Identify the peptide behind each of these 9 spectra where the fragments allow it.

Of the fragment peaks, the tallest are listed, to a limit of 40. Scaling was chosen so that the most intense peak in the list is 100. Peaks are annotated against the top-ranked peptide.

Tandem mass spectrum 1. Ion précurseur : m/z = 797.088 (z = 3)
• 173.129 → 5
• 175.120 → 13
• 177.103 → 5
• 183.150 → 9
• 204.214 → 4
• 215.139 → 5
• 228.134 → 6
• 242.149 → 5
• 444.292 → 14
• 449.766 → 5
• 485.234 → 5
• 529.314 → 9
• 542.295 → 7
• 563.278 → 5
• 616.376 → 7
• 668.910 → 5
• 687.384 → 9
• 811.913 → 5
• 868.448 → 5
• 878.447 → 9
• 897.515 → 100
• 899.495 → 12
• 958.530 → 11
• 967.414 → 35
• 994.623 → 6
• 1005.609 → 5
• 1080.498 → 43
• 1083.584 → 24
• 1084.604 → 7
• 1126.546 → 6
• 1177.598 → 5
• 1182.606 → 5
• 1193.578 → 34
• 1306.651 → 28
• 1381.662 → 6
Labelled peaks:
ion	m/z
y1 +R	175.12
y4 +GVL	444.29
y6 +QN(deam)	687.38
y8 +PL	897.52
y9 +W	1083.58
y9^2	542.30
b9	967.41
b10 +I	1080.50
b11 +L	1193.58
b12 +L	1306.65
IN internal	228.13
LQ internal	242.15
Candidate peptides: {"DDSLHGDINILLWPLQN(deam)GVLR": "90%"}
Matched intensity: 69% | Backbone bonds with an ion: 8 of 20 | Order taken from the database: D1-N9, P14-L15, Q16-N17, G18-L20

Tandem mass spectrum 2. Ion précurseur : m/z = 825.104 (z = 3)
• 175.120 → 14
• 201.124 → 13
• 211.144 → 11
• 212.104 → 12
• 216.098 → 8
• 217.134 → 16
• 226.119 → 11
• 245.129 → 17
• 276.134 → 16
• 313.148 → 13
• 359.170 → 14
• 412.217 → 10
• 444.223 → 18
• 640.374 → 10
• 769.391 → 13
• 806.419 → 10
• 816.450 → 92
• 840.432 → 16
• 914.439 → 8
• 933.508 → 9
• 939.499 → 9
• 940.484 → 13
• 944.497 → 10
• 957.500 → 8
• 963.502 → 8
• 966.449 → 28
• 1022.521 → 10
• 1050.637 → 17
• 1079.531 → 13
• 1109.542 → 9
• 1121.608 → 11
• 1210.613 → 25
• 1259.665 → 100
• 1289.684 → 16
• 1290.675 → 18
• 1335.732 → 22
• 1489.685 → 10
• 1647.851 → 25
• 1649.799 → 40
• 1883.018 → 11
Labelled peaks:
ion	m/z
y1 +R	175.12
y7	816.45
y8 +Q	944.50
y11 +PFA	1259.67
b4	313.15
b5 +V	412.22
b9-NH3	914.44
PFAQ internal	444.22
Candidate peptides: {"GSPAVVEQYLGIPFAQPPVGPH(cam)R": "35%"}

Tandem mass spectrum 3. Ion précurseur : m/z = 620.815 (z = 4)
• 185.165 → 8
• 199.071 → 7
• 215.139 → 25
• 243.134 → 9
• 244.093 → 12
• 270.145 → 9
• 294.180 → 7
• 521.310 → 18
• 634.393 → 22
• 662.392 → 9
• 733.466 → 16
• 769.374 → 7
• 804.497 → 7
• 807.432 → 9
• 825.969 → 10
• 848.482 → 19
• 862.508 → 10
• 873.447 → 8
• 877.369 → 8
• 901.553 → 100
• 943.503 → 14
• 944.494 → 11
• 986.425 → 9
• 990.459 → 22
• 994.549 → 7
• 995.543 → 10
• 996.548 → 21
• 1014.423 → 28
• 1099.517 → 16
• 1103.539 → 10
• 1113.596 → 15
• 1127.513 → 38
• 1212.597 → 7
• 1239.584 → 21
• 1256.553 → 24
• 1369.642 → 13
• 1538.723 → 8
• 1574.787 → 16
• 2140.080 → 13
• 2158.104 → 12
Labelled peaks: no ion series assigned
Candidate peptides: unidentified

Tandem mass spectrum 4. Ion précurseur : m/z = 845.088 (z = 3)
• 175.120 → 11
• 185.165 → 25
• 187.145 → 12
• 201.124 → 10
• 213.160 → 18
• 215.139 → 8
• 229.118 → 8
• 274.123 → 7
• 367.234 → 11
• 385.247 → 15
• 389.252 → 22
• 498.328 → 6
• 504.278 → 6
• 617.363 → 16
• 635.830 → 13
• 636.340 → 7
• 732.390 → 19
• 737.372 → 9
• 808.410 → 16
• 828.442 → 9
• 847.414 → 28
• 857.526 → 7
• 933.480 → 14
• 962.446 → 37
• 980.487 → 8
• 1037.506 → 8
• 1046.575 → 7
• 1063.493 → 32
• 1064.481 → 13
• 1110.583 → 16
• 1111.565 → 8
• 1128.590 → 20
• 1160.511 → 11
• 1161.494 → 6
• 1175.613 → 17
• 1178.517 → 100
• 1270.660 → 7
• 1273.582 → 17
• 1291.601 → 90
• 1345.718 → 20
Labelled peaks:
ion	m/z
y1 +R	175.12
y3 +TL	389.25
y4 +D	504.28
y5 +L	617.36
y6 +D	732.39
y7 +D	847.41
y8 +D	962.45
y9 +T	1063.49
y10 +D	1178.52
y11 +I	1291.60
b2 +VI	213.16
b4 +TA	385.25
b5 +I	498.33
b8 +TND	828.44
b11 +VNS	1128.59
y10-H2O	1160.51
y10-NH3	1161.49
y11-H2O	1273.58
b4-H2O	367.23
b11-H2O	1110.58
b11-NH3	1111.57
a2	185.17
IT-CO internal	187.15
SI internal	201.12
IT internal	215.14
ID internal	229.12
Candidate peptides: {"VITAITNDVNSIIDTDDDLDTLR selected as M+1": "60%", "VITAITNDVN(deam)SIIDTDDDLDTLR": "25%"}

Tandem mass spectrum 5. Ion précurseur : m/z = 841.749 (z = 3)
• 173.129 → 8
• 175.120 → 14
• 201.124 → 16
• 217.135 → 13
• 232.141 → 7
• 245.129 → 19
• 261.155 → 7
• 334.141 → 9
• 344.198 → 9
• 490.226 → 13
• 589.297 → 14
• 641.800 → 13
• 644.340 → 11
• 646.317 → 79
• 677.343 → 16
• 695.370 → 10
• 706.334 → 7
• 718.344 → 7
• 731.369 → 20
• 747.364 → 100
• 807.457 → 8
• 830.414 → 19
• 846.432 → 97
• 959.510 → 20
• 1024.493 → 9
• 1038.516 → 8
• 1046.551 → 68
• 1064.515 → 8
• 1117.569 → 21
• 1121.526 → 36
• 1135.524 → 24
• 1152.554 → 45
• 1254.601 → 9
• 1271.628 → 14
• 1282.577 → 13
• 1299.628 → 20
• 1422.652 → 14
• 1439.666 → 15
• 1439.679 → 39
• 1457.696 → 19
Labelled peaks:
ion	m/z
y1 +R	175.12
y2 +G	232.14
y10	1271.63
b17^2	1024.49
y10-NH3	1254.60
b10-H2O	1117.57
Candidate peptides: {"WYKTGDIASLDQFAYC(cam)KIEGR selected as M+2": "60%", "LLAYQC(cam)SSRGGELELEVRDDGR": "5%"}

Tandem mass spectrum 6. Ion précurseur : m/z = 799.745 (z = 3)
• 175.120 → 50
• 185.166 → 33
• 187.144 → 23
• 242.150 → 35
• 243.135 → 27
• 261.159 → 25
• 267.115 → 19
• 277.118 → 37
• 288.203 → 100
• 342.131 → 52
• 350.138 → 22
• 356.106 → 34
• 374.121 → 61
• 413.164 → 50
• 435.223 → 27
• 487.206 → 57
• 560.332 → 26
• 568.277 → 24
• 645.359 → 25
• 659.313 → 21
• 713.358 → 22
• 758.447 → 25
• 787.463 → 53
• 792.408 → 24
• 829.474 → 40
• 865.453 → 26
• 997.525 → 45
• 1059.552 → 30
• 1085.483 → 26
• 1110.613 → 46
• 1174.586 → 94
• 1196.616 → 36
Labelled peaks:
ion	m/z
y1 +R	175.12
y2 +L	288.20
y5 +IED	645.36
y6 +L	758.45
y7 +A	829.47
y9 +TE	1059.55
y10 +D	1174.59
b3 +FSD	350.14
b6-H2O	659.31
Candidate peptides: {"FSDIVDSVVFIDTEALIEDLR selected as M+1": "90%"}
Matched intensity: 34% | Backbone bonds with an ion: 8 of 20 | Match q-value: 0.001 | Order taken from the database: F1-D3, I4-I11, T13-E14, I17-D19

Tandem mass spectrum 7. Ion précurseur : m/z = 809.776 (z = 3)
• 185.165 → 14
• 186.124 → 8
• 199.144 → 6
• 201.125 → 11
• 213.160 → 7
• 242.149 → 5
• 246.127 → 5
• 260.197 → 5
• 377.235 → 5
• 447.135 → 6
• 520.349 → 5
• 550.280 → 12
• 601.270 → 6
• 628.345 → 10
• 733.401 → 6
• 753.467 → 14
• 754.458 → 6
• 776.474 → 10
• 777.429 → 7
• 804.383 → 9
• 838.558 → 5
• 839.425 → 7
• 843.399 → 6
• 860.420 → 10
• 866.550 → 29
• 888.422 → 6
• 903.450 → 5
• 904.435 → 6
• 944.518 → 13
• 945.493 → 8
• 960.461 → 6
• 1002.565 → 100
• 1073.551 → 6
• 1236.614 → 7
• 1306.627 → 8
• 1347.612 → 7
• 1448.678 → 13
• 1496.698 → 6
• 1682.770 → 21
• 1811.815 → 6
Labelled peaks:
ion	m/z
y2 +LK	260.20
y4 +FL	520.35
y7 +GQA	776.47
y9 +PE	1002.57
y13	1448.68
b2 +LV	213.16
b6	753.47
b6^2	377.24
b7 +I	866.55
b17-H2O^2	945.49
a2	185.17
a7	838.56
QI internal	242.15
DDDT internal	447.14
Candidate peptides: {"LVK(cam)QINIIDDDTPEGQAFLLK": "35%"}

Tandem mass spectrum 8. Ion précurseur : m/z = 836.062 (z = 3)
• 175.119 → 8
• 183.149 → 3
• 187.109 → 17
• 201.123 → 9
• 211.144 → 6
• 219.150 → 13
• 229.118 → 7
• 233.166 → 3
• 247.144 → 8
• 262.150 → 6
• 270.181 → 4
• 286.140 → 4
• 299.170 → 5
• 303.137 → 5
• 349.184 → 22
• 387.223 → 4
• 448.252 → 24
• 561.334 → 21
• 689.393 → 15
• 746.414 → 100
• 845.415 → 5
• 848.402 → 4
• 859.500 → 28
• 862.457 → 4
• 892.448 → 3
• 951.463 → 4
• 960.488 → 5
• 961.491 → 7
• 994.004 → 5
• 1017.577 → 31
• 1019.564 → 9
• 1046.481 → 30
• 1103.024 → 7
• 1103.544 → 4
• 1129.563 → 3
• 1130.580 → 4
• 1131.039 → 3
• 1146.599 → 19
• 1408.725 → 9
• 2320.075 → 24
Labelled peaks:
ion	m/z
y1 +R	175.12
y2 +S	262.15
y3 +S	349.18
y4 +V	448.25
y5 +I	561.33
y6 +Q	689.39
y7 +G	746.41
y8 +L	859.50
y10 +GT	1017.58
y11 +E	1146.60
y20^2	1046.48
y21^2 +L	1103.02
y22 +D	2320.08
b2 +SV	187.11
DL-CO internal	201.12
DL internal	229.12
DLG internal	286.14
LGQ internal	299.17
IVSS internal	387.22
Candidate peptides: {"SVDLGDDDFLGGFEGTLGQIVSSR + a sodium ion in place of a proton (+21.982 Da) (site open)": "90%"}

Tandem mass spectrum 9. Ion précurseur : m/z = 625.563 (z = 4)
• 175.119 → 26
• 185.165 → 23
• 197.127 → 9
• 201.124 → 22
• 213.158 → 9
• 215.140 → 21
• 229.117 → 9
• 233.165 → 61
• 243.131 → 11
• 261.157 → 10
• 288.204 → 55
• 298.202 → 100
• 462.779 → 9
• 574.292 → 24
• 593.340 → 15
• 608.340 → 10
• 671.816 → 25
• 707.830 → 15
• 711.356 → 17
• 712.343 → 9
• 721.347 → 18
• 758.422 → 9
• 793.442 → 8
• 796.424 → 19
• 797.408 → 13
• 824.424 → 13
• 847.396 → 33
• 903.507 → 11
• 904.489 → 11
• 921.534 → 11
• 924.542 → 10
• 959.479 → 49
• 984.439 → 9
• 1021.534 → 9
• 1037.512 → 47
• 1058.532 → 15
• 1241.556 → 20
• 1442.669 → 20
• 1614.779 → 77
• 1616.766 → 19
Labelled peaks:
ion	m/z
y1 +R	175.12
y2 +L	288.20
y6	574.29
y7 +H	711.36
y8 +L	824.42
y11 +C(cam)EQ	1241.56
y12^2 +T	671.82
y13^2 +V	721.35
b8	796.42
b9 +Y	959.48
b10 +V	1058.53
y13-H2O^2	712.34
Candidate peptides: {"KPN(deam)GDILGYVVTC(cam)EQLHGGGDLR": "80%"}

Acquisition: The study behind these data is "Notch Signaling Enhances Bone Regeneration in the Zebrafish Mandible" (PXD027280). Organism: Danio rerio. The study asks how Notch signaling affects bone regeneration after mandibular injury in zebrafish, using pharmacological Notch inhibition and conditional transgenic Notch stimulation. Proteomics of the regenerating mandible tissue was used to examine how Notch shapes the metabolic landscape of the callus. Digestion was done with trypsin. The experiment used Q Exactive HF as its mass spectrometer. Fragment m/z values are singly charged equivalents where a charge could be assigned, and as recorded otherwise.